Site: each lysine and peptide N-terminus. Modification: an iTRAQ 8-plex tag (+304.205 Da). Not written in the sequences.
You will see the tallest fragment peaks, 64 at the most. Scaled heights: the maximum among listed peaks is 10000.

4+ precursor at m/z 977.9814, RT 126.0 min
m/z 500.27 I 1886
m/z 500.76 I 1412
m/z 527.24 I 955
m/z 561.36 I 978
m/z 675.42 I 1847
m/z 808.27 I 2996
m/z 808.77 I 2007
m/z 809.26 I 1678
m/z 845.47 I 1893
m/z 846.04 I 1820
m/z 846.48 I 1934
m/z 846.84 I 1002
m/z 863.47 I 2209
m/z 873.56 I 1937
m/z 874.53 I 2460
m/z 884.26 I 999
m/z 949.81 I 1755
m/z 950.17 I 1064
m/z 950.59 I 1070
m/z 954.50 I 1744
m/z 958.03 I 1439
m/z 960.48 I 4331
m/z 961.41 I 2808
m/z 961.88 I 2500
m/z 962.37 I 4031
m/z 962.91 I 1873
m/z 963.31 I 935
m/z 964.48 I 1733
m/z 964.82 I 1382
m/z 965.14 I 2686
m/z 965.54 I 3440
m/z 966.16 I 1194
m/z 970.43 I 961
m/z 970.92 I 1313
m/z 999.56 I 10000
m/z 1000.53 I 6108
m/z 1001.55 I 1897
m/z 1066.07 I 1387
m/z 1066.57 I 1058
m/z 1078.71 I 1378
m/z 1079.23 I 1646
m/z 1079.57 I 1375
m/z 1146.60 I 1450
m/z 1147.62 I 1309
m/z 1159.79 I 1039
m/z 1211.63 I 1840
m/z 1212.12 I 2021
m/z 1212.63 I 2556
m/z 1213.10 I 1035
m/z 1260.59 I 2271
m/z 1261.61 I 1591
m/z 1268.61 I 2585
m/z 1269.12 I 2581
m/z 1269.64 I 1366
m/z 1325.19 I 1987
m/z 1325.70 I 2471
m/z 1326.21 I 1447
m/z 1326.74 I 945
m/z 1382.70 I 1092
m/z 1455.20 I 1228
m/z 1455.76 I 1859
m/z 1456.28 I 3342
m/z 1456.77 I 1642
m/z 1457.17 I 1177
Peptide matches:
1) ADNNFNKEQQN[Deamidated]AFYEILNM[Oxidation]PNLNEEQR, probability 15%
2) ADNN[Deamidated]FNKEQQNAFYEILNM[Oxidation]PNLNEEQR, probability 15%
3) ADN[Deamidated]NFNKEQQNAFYEILNM[Oxidation]PNLNEEQR, probability 15%
4) ADNNFN[Deamidated]KEQQNAFYEILNM[Oxidation]PNLNEEQR, probability 15%
The doubt is over which residue is modified.
Precursor neutral mass: 3907.896 Da
Assignments for the leading candidate: 561.36 y_4, 675.42 y_5 +N, 999.56 y_8 +PNL, 500.27 y_8²⁺, 1146.60 y_9 +M[Oxidation], 1260.59 y_10 +N, 808.27 y_13²⁺ +EIL, 1066.07 b_13²⁺, 1212.12 b_15²⁺ +YE, 1268.61 b_16²⁺ +I, 1325.19 b_17²⁺ +L, 1455.76 b_19²⁺ +NM[Oxidation], 962.37 b_6-H2O, 1000.53 y_8 M+1, 1261.61 y_10 M+1

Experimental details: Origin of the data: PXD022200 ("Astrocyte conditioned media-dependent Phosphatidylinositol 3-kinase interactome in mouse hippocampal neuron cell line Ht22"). The material is from Mus musculus. Light formalin crosslinking, p85 PI3K immunoprecipitation, urea denaturation, TCEP/4-vinylpyridine, trypsin digest, iTRAQ 8plex, pooled; C18 pH 2 cleanup plus high-pH RP fractions; 260-min nano-LC C18, Orbitrap Fusion SPS-MS3 reporter quantification. Digestion protease: trypsin. MS2 spectra: CID, acquired on Orbitrap Fusion. Low-resolution MS/MS; allow 0.5 m/z on fragment masses.